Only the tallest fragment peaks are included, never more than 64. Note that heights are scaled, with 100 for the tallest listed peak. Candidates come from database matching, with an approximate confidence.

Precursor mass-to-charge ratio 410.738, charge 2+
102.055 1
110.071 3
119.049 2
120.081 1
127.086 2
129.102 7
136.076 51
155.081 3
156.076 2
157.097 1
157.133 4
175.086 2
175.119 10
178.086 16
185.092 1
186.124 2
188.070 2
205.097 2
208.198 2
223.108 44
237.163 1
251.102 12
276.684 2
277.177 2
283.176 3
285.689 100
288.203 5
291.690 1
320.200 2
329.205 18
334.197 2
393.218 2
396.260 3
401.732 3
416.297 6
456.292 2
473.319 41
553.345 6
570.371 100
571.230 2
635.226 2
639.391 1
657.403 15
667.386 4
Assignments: 175.12 is y1 | 288.20 is y2 | 416.30 is y3 | 473.32 is y4 | 237.16 is y4++ | 570.37 is y5 | 285.69 is y5++ | 657.40 is y6 | 329.21 is y6++ | 251.10 is b2 | 456.29 is y4-NH3 | 553.35 is y5-NH3 | 277.18 is y5-NH3++ | 639.39 is y6-H2O | 320.20 is y6-H2O++ | 223.11 is a2 | 401.73 is parent-H2O++ | 127.09 is int PG-CO | 155.08 is int PG | 157.10 is int SP-CO | 185.09 is int SP | 186.12 is int GK | 283.18 is int PGK | 396.26 is int PGKL | 136.08 is Y immonium
Putative peptide: YSPGKLR - 99%
Mods: none | Calculated monoisotopic mass: 819.4603 Da | Share of listed intensity explained: 88% | Cleavages seen: 6 of 6 | From protein: Matrix-remodeling-associated protein 7 (MXRA7, P84157) | Residues: 143-149 | Organism: Homo sapiens | Precursor neutral mass: 819.461 Da

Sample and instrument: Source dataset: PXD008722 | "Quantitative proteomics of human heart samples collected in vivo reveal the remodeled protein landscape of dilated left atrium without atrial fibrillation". Species of origin: Homo sapiens. Deep label-free proteomics of cardiac biopsies taken during mitral valve surgery from patients with mitral valve regurgitation and dilated left atrium but no atrial fibrillation, comparing right atrium, left atrium and left ventricle. These runs cover only right atrial biopsies from three individuals, each pre-fractionated into 12 high-pH fractions. Sample details: material: right atrium biopsy; clinical group: mitral valve regurgitation; fraction: 5. The sample was digested using trypsin. Instrument: Q Exactive, HCD.